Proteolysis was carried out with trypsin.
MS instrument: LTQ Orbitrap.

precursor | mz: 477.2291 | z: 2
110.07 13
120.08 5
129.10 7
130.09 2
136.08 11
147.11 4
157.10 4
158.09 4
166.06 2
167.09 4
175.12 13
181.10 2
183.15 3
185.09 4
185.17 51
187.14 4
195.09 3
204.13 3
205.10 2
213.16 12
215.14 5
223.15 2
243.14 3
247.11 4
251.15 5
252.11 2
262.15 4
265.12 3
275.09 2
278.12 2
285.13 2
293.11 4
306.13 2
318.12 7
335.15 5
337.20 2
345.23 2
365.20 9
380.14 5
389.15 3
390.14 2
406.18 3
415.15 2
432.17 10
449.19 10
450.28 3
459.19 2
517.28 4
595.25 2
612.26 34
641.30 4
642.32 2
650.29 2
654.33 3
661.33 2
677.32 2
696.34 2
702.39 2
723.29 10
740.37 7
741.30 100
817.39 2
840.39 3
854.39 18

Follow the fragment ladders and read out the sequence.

With m/z 477.2291 and charge 2+, the precursor has a neutral mass of 952.444 Da.

y ions in order from the C-terminus, measured from water plus a proton (19.018):
y1 175.12: +156.10 = R
y2 335.15: +160.03 = C(+57.02)
y3 449.19: +114.04 = N
y4 612.26: +163.07 = Y
y5 741.30: +129.04 = E
y6 854.39: +113.09 = L/I
MH+ minus the last y ion: 99.06 = V

For the matched peptide, VIEYNC[Carbamidomethyl]R, the calculated mass is 952.444 Da. Telling L from I takes more than these masses.

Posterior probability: 99%
Interpreted peaks:
741.30	y5
185.17	a2
612.26	y4
854.39	y6
175.12	y1
213.16	b2
136.08	immonium Y
723.29	y5-H2O
432.17	y3-NH3
449.19	y3
318.12	y2-NH3
335.15	y2
293.11	int. EY
158.09	y1-NH3
265.12	int. EY-CO